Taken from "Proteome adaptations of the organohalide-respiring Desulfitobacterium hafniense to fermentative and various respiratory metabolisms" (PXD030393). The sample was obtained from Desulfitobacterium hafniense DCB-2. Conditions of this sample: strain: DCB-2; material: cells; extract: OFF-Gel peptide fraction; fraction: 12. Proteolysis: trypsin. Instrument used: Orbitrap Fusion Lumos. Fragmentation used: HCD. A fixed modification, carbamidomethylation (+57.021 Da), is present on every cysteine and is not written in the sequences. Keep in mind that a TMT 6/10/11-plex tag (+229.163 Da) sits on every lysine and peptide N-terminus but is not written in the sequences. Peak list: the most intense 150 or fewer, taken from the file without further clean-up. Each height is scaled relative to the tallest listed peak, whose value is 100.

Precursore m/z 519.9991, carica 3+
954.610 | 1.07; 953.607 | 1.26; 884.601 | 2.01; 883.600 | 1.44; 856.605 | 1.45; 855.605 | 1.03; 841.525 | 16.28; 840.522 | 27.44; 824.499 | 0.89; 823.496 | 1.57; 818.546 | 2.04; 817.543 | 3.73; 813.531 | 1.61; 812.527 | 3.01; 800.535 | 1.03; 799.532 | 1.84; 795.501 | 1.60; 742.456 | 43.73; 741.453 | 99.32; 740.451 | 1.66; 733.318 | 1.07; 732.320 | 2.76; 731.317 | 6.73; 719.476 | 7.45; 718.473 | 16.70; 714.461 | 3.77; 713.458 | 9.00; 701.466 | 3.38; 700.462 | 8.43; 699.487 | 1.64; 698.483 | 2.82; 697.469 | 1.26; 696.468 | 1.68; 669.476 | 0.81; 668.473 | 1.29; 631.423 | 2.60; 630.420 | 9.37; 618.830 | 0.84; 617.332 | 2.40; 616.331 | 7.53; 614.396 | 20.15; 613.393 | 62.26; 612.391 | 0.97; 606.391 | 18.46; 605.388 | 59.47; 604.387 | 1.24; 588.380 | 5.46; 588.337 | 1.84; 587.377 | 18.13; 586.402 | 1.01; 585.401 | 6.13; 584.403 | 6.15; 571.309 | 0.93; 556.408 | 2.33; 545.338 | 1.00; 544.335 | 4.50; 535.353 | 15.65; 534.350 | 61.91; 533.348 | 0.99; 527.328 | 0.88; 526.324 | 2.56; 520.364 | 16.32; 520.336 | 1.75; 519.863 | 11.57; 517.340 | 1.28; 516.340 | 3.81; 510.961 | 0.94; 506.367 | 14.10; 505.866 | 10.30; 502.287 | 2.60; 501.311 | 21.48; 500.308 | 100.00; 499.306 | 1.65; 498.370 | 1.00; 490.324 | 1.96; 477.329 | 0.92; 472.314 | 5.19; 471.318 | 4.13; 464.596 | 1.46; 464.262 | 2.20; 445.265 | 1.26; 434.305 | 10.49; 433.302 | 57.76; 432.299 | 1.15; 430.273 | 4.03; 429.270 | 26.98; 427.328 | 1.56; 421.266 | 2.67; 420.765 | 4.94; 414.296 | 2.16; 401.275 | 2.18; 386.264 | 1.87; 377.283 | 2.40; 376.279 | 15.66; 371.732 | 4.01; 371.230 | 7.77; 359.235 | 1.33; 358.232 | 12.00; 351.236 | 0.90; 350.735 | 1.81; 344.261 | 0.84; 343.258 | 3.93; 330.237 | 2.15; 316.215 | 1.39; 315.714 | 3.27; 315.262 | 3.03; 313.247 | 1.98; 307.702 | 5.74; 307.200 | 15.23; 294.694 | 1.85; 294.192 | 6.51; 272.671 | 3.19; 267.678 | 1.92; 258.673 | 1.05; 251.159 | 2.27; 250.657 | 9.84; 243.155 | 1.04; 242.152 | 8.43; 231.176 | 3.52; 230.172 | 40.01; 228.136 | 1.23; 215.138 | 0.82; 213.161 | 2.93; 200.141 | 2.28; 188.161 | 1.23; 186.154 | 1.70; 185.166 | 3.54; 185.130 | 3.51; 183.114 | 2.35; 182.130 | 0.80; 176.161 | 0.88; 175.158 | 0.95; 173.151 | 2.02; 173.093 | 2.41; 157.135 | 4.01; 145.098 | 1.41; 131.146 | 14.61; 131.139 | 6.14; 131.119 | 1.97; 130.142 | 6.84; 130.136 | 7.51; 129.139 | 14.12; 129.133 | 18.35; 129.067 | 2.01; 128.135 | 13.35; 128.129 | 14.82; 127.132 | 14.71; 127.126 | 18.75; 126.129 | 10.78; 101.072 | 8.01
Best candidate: QAALQVLATGK, confident, 99%
Chemical formula: C64[13C]8H126N16[15N]2O19
Theoretical neutral mass: 1556.9656 Da
Mass error: +6.3 ppm
Intensity explained: 81%
Protein match: Xanthine dehydrogenase (Dhaf_3138, B8G0A0)
Annotated peaks:
500.308	b3
741.453	b5
613.393	b4
534.350	y3
605.388	y4
433.302	y2
742.456	b5 M+1
230.172	tag ion
840.522	b6
429.270	b2
501.311	b3 M+1
614.396	b4 M+1
127.126	reporter
606.391	y4 M+1
129.133	reporter
587.377	y4-H2O
718.473	y5
841.525	b6 M+1
376.279	y1
535.353	y3 M+1
128.129	reporter
127.132	reporter
131.146	reporter
129.139	reporter
128.135	reporter
358.232	b1
126.129	reporter
434.305	y2 M+1
713.458	a5
242.152	internal LQ
700.462	y5-H2O
101.072	Imm-Q
130.136	reporter
719.476	y5 M+1
130.142	reporter
294.192	y4-H2O 2+
131.139	reporter
585.401	a4
588.380	y4-H2O M+1
472.314	a3
430.273	b2 M+1
157.135	internal AL-CO
516.340	y3-H2O
714.461	a5 M+1
817.543	y6
185.166	internal VL-CO
231.176	tag ion M+1
185.130	internal AL
701.466	y5-H2O M+1
812.527	a6
213.161	internal VL
173.093	internal AT
377.283	y1 M+1
200.141	internal QV-CO
401.275	a2
330.237	a1
818.546	y6 M+1
267.678	y3 2+
294.694	y4-H2O 2+ M+1
799.532	y6-H2O
350.735	y5-H2O 2+
813.531	a6 M+1
823.496	b6-NH3
145.098	internal AT-CO
359.235	b1 M+1
517.340	y3-H2O M+1
953.607	b7
228.136	internal QV
954.610	b7 M+1
258.673	y3-H2O 2+
243.155	internal LQ M+1
800.535	y6-H2O M+1
586.402	a4 M+1
351.236	y5-H2O 2+ M+1
824.499	b6-NH3 M+1